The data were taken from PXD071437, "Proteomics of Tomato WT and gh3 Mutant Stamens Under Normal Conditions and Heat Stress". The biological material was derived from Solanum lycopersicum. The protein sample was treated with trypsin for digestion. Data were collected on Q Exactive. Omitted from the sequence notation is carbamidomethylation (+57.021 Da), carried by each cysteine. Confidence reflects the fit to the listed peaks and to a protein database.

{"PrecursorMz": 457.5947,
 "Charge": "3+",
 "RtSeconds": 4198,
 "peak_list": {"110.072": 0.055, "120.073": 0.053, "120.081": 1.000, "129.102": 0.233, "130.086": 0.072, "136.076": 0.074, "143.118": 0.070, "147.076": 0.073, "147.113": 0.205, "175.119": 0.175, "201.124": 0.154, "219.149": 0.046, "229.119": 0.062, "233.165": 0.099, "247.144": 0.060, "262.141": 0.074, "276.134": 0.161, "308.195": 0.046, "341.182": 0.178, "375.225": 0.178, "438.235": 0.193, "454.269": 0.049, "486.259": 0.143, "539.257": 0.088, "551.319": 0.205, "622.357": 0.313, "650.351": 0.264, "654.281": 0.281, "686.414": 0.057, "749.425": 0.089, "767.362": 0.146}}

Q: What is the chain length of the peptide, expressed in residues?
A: It contains 12 residues.

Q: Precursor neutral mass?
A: 1369.762 Da; that is (m/z − 1.00728) times 3.

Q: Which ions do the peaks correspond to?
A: y1 +K 147.113, y2 +D 262.141, y3 +L 375.225, y5 +FQ 650.351, y6 +V 749.425, b3 +KDP 341.182, b4 +P 438.235, b5 +L 551.319, b6 +A 622.357, y1-18 129.102, y1-17 130.086, y4-17 486.259, internal-LD-28 201.124, internal-VF-28 219.149, internal-LD 229.119, internal-VF 247.144, internal-FQ 276.134, internal-PPL 308.195, immonium F 120.081

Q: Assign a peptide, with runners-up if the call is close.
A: KDPPLAVFQLDK
Match probability: 99%
Also possible: none found

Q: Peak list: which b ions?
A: b3, b4, b5 and b6.

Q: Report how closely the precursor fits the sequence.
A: The calculated m/z comes out at 457.5941, for an error of +1.3 ppm.

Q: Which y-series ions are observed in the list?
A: y1, y2, y3, y5 and y6.